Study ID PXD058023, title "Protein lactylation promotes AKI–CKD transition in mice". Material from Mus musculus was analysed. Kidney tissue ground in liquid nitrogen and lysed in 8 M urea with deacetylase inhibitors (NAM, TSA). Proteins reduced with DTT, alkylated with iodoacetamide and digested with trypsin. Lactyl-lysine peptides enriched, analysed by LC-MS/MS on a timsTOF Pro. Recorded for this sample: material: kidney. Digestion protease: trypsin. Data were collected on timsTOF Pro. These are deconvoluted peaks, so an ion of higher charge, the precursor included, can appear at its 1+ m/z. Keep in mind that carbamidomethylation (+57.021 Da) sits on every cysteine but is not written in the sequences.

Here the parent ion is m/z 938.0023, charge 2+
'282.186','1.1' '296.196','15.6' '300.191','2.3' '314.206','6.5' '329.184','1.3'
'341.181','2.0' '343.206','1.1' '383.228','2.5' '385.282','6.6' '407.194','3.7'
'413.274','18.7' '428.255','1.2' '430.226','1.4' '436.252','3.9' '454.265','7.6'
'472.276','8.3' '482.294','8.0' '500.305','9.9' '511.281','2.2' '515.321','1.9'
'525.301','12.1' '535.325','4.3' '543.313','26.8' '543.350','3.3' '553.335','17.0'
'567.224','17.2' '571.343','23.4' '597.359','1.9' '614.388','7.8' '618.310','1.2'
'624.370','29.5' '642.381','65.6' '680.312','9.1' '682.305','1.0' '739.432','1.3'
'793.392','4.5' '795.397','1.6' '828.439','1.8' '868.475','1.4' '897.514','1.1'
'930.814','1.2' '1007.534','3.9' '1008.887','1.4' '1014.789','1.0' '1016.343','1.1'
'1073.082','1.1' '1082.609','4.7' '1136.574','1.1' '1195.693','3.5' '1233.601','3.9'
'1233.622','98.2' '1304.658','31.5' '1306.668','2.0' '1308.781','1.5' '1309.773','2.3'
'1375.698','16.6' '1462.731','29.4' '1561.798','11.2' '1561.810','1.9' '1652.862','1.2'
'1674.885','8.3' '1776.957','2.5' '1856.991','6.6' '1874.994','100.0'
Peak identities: {"y3": 407.194, "y4": 567.224, "y5": 680.312, "y6": 793.392, "y7": 1007.534, "y8": 1136.574, "y9": 1233.622, "y10": 1304.658, "y11": 1375.698, "y12": 1462.731, "y13": 1561.798, "y14": 1674.885, "b3": 314.206, "b4": 413.274, "b5": 500.305, "b6": 571.343, "b7": 642.381, "b8": 739.432, "b9": 868.475, "b10": 1082.609, "b11": 1195.693, "b12": 1308.781, "b3-H2O": 296.196, "b5-H2O": 482.294, "b6-H2O": 553.335, "b7-H2O": 624.370, "a4": 385.282, "a6": 543.350, "a7": 614.388, "parent": 1874.994, "internal LVS": 300.191, "internal VSAA": 329.184, "b12 13C": 1309.773}
Assignment: VTLVSAAPEK(+86.04)LICEMK
Probability: 90%
Elemental formula: C82H143N19O26S2; Theoretical neutral mass: 1873.9893 Da; Error: +0.4 ppm; Share of listed intensity explained: 84%; Bond coverage: 12 of 15; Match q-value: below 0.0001; Observed mass: 1873.990 Da